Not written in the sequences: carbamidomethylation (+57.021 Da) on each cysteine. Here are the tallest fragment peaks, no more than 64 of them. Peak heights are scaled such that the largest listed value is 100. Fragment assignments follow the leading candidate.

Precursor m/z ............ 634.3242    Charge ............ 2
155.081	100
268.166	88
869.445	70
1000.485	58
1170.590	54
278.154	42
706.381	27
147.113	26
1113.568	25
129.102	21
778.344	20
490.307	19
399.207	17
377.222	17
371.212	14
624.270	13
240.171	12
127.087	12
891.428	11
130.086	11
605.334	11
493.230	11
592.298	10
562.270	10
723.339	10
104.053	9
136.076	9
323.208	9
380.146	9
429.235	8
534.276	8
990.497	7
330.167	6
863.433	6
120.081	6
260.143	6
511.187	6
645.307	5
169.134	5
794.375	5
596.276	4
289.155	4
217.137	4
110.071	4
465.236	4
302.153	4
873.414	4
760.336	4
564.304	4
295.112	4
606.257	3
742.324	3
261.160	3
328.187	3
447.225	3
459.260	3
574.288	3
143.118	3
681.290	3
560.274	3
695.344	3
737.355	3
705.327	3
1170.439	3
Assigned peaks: {"y1": 147.11, "y2": 278.15, "y3": 377.22, "y4": 490.31, "y5": 605.33, "y6": 706.38, "y7": 869.45, "y8": 1000.49, "y9": 1113.57, "y10": 1170.59, "b2": 155.08, "b3": 268.17, "b4": 399.21, "b5": 562.27, "b7": 778.34, "b8": 891.43, "b9": 990.50, "y1-H2O": 129.10, "y1-NH3": 130.09, "y2-H2O": 260.14, "b6-H2O": 645.31, "b7-H2O": 760.34, "b8-H2O": 873.41, "a2": 127.09, "a3": 240.17, "a4": 371.21, "a5": 534.28, "a8": 863.43, "int. MY": 295.11, "int. GLM": 302.15, "int. DLV": 328.19, "int. TDL": 330.17, "int. YTD": 380.15, "int. TDLV": 429.24, "int. YTDL": 493.23, "int. MYTD": 511.19, "imm(M)": 104.05, "imm(Y)": 136.08}
Proposed peptide: PGLMYTDLVMK (very strong)
Mods: none
Theoretical neutral mass: 1266.6352 Da
Cleavages seen: 10 of 10
Residues the ladder does not order: none

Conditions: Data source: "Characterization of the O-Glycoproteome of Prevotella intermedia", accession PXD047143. Sample source (organism): Prevotella intermedia ATCC 25611 = DSM 20706. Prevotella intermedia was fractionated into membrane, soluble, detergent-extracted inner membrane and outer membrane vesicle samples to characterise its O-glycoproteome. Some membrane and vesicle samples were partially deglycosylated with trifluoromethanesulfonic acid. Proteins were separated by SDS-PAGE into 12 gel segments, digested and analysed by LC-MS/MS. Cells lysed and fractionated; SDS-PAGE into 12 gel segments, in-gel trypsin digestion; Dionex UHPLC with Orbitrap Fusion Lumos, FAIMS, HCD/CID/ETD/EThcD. The sample: strain: ATCC 25611. The peptides come from proteins digested with trypsin. Instrument used: Orbitrap Fusion Lumos.